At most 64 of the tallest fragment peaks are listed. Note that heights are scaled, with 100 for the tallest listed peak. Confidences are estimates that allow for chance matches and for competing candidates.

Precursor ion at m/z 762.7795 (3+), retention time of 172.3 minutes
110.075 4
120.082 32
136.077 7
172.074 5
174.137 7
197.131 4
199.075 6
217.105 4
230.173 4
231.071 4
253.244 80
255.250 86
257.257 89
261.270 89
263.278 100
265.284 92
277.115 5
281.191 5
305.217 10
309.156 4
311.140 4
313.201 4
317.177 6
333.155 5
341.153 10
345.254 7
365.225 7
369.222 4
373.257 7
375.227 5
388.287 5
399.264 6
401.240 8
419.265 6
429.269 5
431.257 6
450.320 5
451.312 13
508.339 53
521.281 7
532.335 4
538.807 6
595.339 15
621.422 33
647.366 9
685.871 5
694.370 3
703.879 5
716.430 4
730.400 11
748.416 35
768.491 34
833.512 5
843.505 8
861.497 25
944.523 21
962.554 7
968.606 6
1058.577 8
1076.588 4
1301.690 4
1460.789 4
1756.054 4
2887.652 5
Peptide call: [TMTpro]-NIDTLTNLESLFLGK[TMTpro]
Reliability: 0.99
Mods: a TMTpro tag on the N-terminus and a TMTpro tag on K15 | Formula: C91[13C]14H174N20[15N]4O31 | Theoretical neutral mass: 2285.3128 Da | Intensity explained: 25% | Bond coverage: 10 of 14 | Species: Cricetulus griseus | Measured neutral mass: 2285.317 Da | Residues whose order the peaks leave open: N1-I2, L8-E9, S10-L11, G14-K15
Fragment assignments: 120.082 Imm-F; 508.339 y2; 532.335 b2; 621.422 y3; 647.366 b3; 730.400 b4-H2O; 748.416 b4; 768.491 y4; 861.497 b5; 962.554 b6; 968.606 y6; 1058.577 b7-H2O; 1076.588 b7; 1301.690 b9-NH3

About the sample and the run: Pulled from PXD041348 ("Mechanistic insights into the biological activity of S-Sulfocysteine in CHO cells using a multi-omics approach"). Taxonomy: Cricetulus griseus. Experimental condition: run type: fraction series; strain: CHO-K1 GS; material: cells; extract: tryptic peptides, high pH reversed-phase fraction; fraction: fraction 4. Digestion was done with trypsin. Which instrument? timsTOF Pro.